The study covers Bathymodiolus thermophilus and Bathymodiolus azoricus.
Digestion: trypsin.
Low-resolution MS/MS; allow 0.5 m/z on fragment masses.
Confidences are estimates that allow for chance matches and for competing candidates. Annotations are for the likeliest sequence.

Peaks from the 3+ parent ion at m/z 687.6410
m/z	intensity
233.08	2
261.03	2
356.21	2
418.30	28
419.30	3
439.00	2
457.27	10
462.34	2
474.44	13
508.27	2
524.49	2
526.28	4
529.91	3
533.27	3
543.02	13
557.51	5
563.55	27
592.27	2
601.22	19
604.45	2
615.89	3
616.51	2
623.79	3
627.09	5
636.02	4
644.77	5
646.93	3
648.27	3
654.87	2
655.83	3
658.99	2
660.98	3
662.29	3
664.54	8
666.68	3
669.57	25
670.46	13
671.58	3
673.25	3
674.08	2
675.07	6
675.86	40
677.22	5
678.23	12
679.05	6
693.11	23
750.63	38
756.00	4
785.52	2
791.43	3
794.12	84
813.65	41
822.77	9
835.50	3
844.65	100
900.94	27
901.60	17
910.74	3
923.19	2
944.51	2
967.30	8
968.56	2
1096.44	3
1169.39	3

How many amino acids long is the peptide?
18 residues in total.

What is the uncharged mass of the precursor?
First m/z − 1.00728, then × 3: 2059.901 Da.

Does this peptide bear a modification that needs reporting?
None to report.

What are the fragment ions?
418.30: y3, 533.27: y4, 662.29: y5, 474.44: y7++, 592.27: y9++, 664.54: y11++, 693.11: y12++, 750.63: y13++, 794.12: y14++, 844.65: y15++, 563.55: y15+++, 900.94: y16++, 601.22: y16+++, 261.03: b2, 677.22: b6, 822.77: b15++, 356.21: b3-H2O, 457.27: b4-H2O, 1096.44: b11-H2O, 813.65: b15-H2O++, 233.08: a2, 419.30: y3 13C

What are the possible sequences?
EMITSDGGSVHREEDWGR
Confidence: 99%